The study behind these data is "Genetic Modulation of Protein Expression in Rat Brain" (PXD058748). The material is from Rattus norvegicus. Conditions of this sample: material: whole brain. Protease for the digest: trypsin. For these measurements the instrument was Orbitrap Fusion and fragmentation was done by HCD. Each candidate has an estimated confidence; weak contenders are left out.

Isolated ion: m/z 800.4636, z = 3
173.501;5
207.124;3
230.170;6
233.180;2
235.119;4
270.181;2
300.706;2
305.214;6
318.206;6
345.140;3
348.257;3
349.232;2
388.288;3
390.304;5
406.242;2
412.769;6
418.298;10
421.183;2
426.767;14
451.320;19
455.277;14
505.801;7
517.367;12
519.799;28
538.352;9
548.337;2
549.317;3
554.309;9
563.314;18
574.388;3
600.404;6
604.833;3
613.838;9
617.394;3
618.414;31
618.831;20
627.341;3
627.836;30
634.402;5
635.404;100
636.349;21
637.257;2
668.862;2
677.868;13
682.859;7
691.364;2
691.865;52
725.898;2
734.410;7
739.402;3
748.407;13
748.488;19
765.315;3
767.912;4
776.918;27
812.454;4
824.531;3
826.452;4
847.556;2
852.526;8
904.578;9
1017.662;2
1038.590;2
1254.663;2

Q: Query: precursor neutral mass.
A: 2398.369 Da, obtained as 3 × (m/z − 1.00728).

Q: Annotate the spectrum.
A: {"internal PH-CO": 207.124, "internal PH": 235.119, "internal IGV": 270.181, "intact tag": 305.214, "y3^2": 318.206, "internal SEQ": 345.140, "a1": 390.304, "b1": 418.298, "internal PHGE": 421.183, "b5^2": 426.767, "y1": 451.320, "b6^2": 455.277, "b2": 517.367, "b7^2": 519.799, "y2": 538.352, "b8-H2O^2": 554.309, "b8^2": 563.314, "b3-H2O": 600.404, "y3-H2O": 617.394, "b3": 618.414, "b9-H2O^2": 618.831, "b9^2": 627.836, "y3": 635.404, "internal PHGESE": 637.257, "b10-H2O^2": 682.859, "b10^2": 691.865, "b11-H2O^2": 739.402, "b11^2": 748.407, "y4": 748.488, "b12-H2O^2": 767.912, "b12^2": 776.918, "a5": 824.531, "b13^2": 826.452, "y5": 847.556, "b5": 852.526, "y6": 904.578, "y7": 1017.662, "b7": 1038.590, "b9": 1254.663}

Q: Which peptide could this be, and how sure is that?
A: [+304.2071]-LVTPHGESEQIGVIPSK[+304.2071] (99%)